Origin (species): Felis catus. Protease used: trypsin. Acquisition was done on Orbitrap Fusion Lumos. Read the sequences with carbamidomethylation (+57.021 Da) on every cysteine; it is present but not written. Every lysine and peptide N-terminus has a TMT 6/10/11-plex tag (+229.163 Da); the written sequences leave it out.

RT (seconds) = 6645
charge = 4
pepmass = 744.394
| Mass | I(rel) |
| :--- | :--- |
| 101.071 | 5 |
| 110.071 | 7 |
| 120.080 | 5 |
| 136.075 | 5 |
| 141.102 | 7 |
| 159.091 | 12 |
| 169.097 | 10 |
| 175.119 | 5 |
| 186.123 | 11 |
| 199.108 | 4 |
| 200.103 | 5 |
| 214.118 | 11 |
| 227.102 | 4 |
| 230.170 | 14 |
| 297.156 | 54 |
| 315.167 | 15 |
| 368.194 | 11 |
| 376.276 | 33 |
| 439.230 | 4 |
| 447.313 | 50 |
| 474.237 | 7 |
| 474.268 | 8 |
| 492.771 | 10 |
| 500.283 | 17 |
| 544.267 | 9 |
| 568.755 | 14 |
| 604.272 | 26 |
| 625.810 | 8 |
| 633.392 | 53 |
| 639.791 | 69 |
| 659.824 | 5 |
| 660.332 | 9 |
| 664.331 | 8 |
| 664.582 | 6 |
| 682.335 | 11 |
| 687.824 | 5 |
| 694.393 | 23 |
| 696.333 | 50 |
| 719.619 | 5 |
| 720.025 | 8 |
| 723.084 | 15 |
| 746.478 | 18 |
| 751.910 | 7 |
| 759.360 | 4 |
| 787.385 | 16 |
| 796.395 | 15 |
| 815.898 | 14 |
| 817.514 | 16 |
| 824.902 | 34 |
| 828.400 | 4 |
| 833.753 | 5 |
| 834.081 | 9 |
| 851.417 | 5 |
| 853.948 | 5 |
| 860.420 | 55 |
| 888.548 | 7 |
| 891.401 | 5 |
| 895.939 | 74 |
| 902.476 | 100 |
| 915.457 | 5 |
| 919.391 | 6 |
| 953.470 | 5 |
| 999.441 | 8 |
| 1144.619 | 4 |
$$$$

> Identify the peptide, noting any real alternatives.
EDCPGPNHAALVTGAAPAQAALWAK - confident, 99%

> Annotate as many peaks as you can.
{"imm. Q": 101.071, "imm. H": 110.071, "int AP-CO": 141.102, "imm. W": 159.091, "int AP": 169.097, "int AQ": 200.103, "whole tag": 230.170, "int PAQ": 297.156, "int APAQ": 368.194, "y1": 376.276, "int PAQAA": 439.230, "y2": 447.313, "b2": 474.237, "b8(2+)": 568.755, "b9(2+)": 604.272, "y3": 633.392, "b10(2+)": 639.791, "b11-NH3(2+)": 687.824, "b11(2+)": 696.333, "y4": 746.478, "b13-H2O(2+)": 787.385, "b13(2+)": 796.395, "b14-H2O(2+)": 815.898, "y5": 817.514, "b14(2+)": 824.902, "b15-H2O(2+)": 851.417, "b15(2+)": 860.420, "y6": 888.548, "b16(2+)": 895.939, "b7": 999.441}